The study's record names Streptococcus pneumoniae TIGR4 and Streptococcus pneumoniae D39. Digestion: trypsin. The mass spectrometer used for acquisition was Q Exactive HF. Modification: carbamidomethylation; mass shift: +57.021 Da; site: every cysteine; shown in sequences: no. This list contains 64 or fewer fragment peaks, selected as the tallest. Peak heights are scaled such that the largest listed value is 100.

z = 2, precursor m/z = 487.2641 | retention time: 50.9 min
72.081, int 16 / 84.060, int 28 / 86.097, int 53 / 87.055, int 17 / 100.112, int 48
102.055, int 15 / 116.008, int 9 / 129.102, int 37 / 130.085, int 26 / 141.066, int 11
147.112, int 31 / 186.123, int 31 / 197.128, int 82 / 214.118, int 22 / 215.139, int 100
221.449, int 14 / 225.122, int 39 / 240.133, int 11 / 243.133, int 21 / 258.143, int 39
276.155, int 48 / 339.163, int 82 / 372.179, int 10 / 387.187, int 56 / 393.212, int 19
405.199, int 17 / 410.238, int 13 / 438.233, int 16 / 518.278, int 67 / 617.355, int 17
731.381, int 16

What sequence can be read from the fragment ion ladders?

For the precursor at m/z 487.2641 in charge state 2+, the neutral mass is 972.514 Da.

We read the y series from the C-terminus, starting from water plus a proton (19.018):
y1 147.112: +128.094 = K
y2 276.155: +129.043 = E
y3 405.199: +129.044 = E
y4 518.278: +113.079 = L/I
y5 617.355: +99.077 = V
y6 731.381: +114.026 = N
Taking the last y ion from MH+ leaves 242.14 = a gap, perhaps E + L/I, or K + N

Combined: (242.14 Da)NVLEEK. These steps give only the mass of each gap. Mass does not tell L from I, so L stands for either.

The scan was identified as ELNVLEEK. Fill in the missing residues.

Gap 242.14 -> EL (242.127)
Calculated mass 972.513 Da; observed 972.514 Da.

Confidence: 99%
Annotation: 72.081 [immonium V] | 86.097 [immonium L/I] | 87.055 [immonium N] | 102.055 [a1] | 129.102 [y1-H2O] | 130.085 [y1-NH3] | 147.112 [y1] | 186.123 [internal NV-CO] | 214.118 [internal NV] | 215.139 [a2] | 225.122 [b2-H2O] | 243.133 [b2] | 258.143 [y2-H2O] | 276.155 [y2] | 339.163 [b3-H2O] | 387.187 [y3-H2O] | 405.199 [y3] | 438.233 [b4-H2O] | 518.278 [y4] | 617.355 [y5] | 731.381 [y6]